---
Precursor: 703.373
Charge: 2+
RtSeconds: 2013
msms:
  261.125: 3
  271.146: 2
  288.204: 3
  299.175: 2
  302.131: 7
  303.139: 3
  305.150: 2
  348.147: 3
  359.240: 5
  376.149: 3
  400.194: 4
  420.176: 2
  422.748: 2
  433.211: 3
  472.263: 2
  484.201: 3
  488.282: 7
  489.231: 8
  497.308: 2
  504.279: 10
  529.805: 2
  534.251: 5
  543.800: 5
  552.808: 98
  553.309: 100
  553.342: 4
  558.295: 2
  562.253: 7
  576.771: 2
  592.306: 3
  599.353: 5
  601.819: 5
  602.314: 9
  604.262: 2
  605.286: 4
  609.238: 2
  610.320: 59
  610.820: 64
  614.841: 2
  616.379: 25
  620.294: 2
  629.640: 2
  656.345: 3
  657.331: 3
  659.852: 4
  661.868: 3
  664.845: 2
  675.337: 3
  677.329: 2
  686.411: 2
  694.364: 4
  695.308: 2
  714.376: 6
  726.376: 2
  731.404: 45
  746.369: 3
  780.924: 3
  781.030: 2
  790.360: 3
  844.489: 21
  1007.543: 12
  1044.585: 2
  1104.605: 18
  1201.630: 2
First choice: SVDPYLDKEALR
Reliability: 65%
Next best: SVDPYLDKEAIR (prob. 35%)
The sequence fits with Ile and with Leu.
Marked peaks (best match): 288.20 is y2; 359.24 is y3; 488.28 is y4; 616.38 is y5; 731.40 is y6; 844.49 is y7; 422.75 is y7^2; 1007.54 is y8; 504.28 is y8^2; 1104.61 is y9; 552.81 is y9^2; 610.32 is y10^2; 659.85 is y11^2; 302.13 is b3; 562.25 is b5; 675.34 is b6; 790.36 is b7; 599.35 is y5-NH3; 714.38 is y6-NH3; 543.80 is y9-H2O^2; 1201.63 is y10-H2O; 657.33 is b6-H2O; 694.36 is precursor-H2O^2; 261.13 is int. PY; 376.15 is int. DPY; 489.23 is int. DPYL; 746.37 is int. PYLDKE; 553.31 is y9^2 isotope; 610.82 is y10^2 isotope

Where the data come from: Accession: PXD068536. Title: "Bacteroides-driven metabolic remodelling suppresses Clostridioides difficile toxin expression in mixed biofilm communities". Species sampled: Phocaeicola dorei CL02T00C15. Sample conditions: strain: CL02T00C15; medium: SAB+ broth. Enzymatic digestion was performed using trypsin. The peptides were measured on timsTOF Pro.